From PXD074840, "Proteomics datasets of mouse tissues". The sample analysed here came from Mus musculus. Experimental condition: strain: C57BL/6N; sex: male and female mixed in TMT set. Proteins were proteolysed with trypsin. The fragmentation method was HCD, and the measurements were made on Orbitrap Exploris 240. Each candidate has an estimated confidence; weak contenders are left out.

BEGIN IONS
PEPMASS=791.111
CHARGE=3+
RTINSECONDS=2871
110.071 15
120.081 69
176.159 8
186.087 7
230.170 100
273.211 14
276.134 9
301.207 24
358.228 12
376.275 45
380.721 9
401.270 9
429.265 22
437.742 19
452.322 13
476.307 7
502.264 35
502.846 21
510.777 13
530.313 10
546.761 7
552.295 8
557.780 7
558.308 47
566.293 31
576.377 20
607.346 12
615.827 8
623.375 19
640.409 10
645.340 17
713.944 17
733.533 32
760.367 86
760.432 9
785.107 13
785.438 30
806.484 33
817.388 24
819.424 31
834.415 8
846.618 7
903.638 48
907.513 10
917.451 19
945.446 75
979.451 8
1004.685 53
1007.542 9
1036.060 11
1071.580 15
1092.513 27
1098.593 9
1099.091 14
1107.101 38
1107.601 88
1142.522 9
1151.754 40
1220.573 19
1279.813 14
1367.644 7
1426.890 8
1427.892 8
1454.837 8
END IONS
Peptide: [+229.1629]-AGAESDGQFQFTGIK[+229.1629]K[+229.1629]
How sure: firm
Formula: C98[13C]12H174N23[15N]3O31
Explained intensity: 70%
Cleavages seen: 15 of 15
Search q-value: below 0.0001
Protein: ATP synthase F(0) complex subunit k, mitochondrial (Atp5mk, Q78IK2)
Position in protein: 2-17
Taxon: Mus musculus
Stretches of unproven order: none
Ions assigned: intact tag at 230.170, b6 at 760.367, b8 at 945.446, Imm-F at 120.081, y5 at 1004.685, y4 at 903.638, b4 at 558.308, y1 at 376.275, y6 at 1151.754, y10²⁺ at 806.484, y2 at 733.533, precursor-NH3³⁺ at 785.438, b9 at 1092.513, b1 at 301.207, b7 at 817.388, b3 at 429.265, y5²⁺ at 502.846, y6²⁺ at 576.377, a8 at 917.451, b10 at 1220.573, y8²⁺ at 713.944, b5 at 645.340, y7 at 1279.813, a1 at 273.211, y4²⁺ at 452.322, precursor-H2O³⁺ at 785.107, b2 at 358.228, y15²⁺ at 1036.060, y7²⁺ at 640.409, a4 at 530.313, y12²⁺ at 907.513, internal QF at 276.134, a3 at 401.270, y8 M+1 at 1427.892, y8 at 1426.890, b11 at 1367.644, internal GQ at 186.087, y3 at 846.618